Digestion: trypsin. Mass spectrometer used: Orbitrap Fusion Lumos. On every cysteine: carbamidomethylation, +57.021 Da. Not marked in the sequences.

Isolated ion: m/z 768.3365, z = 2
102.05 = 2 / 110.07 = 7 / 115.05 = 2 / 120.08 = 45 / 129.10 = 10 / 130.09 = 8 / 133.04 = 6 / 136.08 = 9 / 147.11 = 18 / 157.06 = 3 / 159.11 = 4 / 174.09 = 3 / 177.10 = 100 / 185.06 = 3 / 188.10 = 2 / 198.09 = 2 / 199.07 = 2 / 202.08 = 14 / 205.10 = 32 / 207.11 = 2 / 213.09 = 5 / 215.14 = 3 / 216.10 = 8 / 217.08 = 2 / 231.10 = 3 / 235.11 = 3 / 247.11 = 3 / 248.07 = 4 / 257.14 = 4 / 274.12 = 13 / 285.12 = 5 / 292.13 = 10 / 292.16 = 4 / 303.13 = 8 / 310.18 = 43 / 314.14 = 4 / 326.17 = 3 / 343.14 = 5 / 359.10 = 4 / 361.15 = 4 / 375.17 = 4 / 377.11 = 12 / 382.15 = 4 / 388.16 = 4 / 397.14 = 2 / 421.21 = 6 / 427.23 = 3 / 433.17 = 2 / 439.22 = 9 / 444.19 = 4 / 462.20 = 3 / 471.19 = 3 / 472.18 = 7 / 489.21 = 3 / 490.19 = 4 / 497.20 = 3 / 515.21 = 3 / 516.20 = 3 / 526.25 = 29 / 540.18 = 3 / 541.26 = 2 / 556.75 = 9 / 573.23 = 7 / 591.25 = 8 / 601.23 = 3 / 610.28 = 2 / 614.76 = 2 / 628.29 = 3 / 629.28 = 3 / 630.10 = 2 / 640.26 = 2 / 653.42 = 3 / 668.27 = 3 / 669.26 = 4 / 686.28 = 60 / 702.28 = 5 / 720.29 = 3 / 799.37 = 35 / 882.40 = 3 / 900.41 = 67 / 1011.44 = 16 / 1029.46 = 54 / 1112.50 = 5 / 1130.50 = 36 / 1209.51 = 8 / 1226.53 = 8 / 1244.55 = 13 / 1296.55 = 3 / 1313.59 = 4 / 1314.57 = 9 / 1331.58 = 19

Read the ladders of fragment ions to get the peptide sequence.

A neutral mass of 1534.658 Da follows from the precursor at m/z 768.3365 with charge 2+.

y series, read from the C-terminus, beginning at water plus a proton (19.018):
y1 147.11: +128.09 = K
y2 310.18: +163.07 = Y
y3 439.22: +129.04 = E
y4 526.25: +87.03 = S
y5 686.28: +160.03 = C(+57.02)
y6 799.37: +113.09 = L/I
y7 900.41: +101.04 = T
y8 1029.46: +129.05 = E
y9 1130.50: +101.04 = T
y10 1244.55: +114.05 = N
y11 1331.58: +87.03 = S
Between the last y ion and the whole peptide (MH+): 204.09 = possibly F + G (order not shown)

b series, N-terminal residue first, counted from a proton (1.007):
b2 205.10: +204.09 = possibly F + G (order not shown)
b3 292.13: +87.03 = S

Combined: <gap 204.09>SNTETLCSEYK. These steps give only the mass of each gap. L stands for leucine or isoleucine, which have the same mass.

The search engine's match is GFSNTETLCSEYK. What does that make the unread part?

204.09 Da is GF, whose residues add up to 204.090.
Its calculated mass is 1534.661 Da, and the precursor gives 1534.658.

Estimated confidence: 99%
Ion assignments: 147.11 y1 | 310.18 y2 | 439.22 y3 | 526.25 y4 | 686.28 y5 | 799.37 y6 | 900.41 y7 | 1029.46 y8 | 1130.50 y9 | 1244.55 y10 | 1331.58 y11 | 205.10 b2 | 292.13 b3 | 129.10 y1-H2O | 130.09 y1-NH3 | 292.16 y2-H2O | 421.21 y3-H2O | 668.27 y5-H2O | 882.40 y7-H2O | 1011.44 y8-H2O | 1112.50 y9-H2O | 556.75 y9-H2O²⁺ | 1226.53 y10-H2O | 274.12 b3-H2O | 388.16 b4-H2O | 489.21 b5-H2O | 490.19 b5-NH3 | 177.10 a2 | 174.09 int. SN-CO | 188.10 int. NT-CO | 198.09 int. NT-H2O | 199.07 int. SE-H2O | 202.08 int. SN | 207.11 int. FS-CO | 213.09 int. TE-H2O | 215.14 int. TL | 216.10 int. NT | 217.08 int. SE | 231.10 int. TE | 235.11 int. FS | 248.07 int. CS | 285.12 int. SNT-H2O | 303.13 int. SNT | 359.10 int. CSE-H2O | 375.17 int. TLC | 377.11 int. CSE | 462.20 int. TLCS | 540.18 int. CSEY | 102.05 Imm-E | 120.08 Imm-F | 133.04 Imm-C(cam) | 136.08 Imm-Y